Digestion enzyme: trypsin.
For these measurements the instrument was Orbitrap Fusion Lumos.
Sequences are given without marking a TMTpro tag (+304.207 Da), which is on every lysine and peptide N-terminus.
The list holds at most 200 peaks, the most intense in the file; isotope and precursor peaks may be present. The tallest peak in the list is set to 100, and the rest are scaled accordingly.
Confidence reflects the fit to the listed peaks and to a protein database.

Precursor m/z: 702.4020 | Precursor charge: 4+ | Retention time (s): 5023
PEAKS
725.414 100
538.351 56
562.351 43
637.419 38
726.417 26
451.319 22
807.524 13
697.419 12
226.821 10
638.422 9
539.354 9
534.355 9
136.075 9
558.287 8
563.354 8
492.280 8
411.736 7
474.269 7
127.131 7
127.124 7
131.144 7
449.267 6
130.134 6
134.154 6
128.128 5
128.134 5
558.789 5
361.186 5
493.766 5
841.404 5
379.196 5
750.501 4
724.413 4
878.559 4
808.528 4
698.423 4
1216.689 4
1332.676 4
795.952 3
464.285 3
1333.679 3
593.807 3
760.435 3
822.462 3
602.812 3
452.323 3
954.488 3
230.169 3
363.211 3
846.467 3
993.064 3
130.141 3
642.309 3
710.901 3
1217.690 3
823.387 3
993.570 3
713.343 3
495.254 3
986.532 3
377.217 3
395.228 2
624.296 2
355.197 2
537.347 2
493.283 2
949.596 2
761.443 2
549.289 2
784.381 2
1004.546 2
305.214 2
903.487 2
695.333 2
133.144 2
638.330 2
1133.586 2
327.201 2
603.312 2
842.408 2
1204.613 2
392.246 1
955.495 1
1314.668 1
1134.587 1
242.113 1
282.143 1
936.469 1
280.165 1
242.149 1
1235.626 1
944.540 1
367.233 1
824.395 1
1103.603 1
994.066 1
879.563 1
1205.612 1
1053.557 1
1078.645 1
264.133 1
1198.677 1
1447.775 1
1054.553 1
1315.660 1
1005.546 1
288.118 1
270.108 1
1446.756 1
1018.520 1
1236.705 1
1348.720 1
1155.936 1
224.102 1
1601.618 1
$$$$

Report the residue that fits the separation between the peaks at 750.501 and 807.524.
The observed gap, 57.023, agrees with the residue mass of glycine (G), 57.021.

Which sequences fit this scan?
SGLYPPPSLPSGLGTEAAGIVSK
ID confidence: high

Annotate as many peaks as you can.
[(127.124, "tag reporter"), (127.131, "tag reporter"), (128.128, "tag reporter"), (128.134, "tag reporter"), (130.134, "tag reporter"), (130.141, "tag reporter"), (131.144, "tag reporter"), (133.144, "tag reporter"), (134.154, "tag reporter"), (136.075, "imm(Y)"), (224.102, "internal-PSG-H2O"), (242.113, "internal-PSG"), (242.149, "internal-AGI"), (264.133, "internal-PPS-H2O"), (270.108, "internal-GTE-H2O"), (282.143, "internal-PPS"), (288.118, "internal-GTE"), (305.214, "intact tag"), (355.197, "internal-LPSG"), (379.196, "internal-PPPS"), (392.246, "b1"), (395.228, "internal-PPSL"), (449.267, "b2"), (451.319, "y1"), (452.323, "y1 isotope"), (492.280, "internal-PPPSL"), (493.283, "internal-PPPSL isotope"), (534.355, "a3"), (538.351, "y2"), (539.354, "y2 isotope"), (562.351, "b3"), (563.354, "b3 isotope"), (637.419, "y3"), (638.422, "y3 isotope"), (697.419, "a4"), (698.423, "a4 isotope"), (725.414, "b4"), (726.417, "b4 isotope"), (750.501, "y4"), (795.952, "y14^2+"), (807.524, "y5"), (808.528, "y5 isotope"), (822.462, "b5"), (878.559, "y6"), (879.563, "y6 isotope"), (944.540, "y17^2+"), (949.596, "y7"), (993.064, "y18^2+"), (993.570, "y18^2+ isotope"), (994.066, "y18^2+ 2nd isotope"), (1078.645, "y8"), (1103.603, "b8"), (1198.677, "b9-H2O"), (1216.689, "b9"), (1217.690, "b9 isotope"), (1236.705, "y10")]

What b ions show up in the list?
b1, b2, b3, b4, b5, b8 and b9.

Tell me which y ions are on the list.
y1, y2, y3, y4, y5, y6, y7, y8, y10, y14, y17 and y18.

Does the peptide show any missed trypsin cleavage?
The peptide contains none.